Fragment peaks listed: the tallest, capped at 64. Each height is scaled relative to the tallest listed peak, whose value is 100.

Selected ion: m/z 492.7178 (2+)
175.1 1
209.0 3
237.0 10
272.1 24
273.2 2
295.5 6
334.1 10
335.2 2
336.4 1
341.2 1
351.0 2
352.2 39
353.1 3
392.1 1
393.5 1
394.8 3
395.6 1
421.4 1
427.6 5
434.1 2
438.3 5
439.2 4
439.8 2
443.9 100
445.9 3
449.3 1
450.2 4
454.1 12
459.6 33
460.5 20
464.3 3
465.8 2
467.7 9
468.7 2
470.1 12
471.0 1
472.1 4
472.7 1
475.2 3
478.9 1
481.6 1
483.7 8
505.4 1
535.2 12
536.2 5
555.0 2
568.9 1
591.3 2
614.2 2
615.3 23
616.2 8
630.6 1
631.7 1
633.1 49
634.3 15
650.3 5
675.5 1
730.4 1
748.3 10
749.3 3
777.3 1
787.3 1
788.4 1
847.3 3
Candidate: HVDPPS[Phospho]PR 99%
Chemical formula: C39H62N13O15P
Monoisotopic mass: 983.4226 Da
Share of listed intensity explained: 64%
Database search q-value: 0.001
From protein: Spermatogenesis-associated protein 6 (Spata6, Q3U6K5)
Position in protein: 260-267
Taxon: Mus musculus
Precursor neutral mass: 983.421 Da
Residues the ladder does not order: P7-R8
Fragment annotation:
237.0,b2
272.1,y2
334.1,b3-H2O
341.2,y3-H3PO4
352.2,b3
353.1,b3 13C
438.3,y4-H3PO4
439.2,y3
443.9,p-H3PO4(2+)
483.7,p-H2O(2+)
535.2,y5-H3PO4
615.3,b6-H3PO4 or y5-H2O
633.1,y5
634.3,y5 13C
650.3,y6-H3PO4
748.3,y6
847.3,y7

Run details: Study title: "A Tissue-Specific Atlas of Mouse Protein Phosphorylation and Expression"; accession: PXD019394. The biological material was derived from Mus musculus. Digest: trypsin. Acquisition: CID on LTQ Orbitrap. MS2 resolution: low (0.5 m/z tolerance).